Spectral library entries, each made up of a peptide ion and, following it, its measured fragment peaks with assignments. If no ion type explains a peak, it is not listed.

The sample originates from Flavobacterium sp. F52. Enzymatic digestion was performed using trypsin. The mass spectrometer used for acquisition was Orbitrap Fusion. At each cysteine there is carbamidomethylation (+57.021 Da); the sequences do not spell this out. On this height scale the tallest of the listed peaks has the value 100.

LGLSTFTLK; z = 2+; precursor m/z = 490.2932
249.125 5 int. TF
258.145 7 int. GLS
260.196 6 y2
481.784 17 parent-NH3 2+
508.319 12 y4
591.344 4 y5-H2O
609.361 15 y5
696.391 62 y6
809.476 47 y7
848.482 8 y8-H2O
849.475 4 y8-NH3
866.495 100 y8
Est. probability: 99%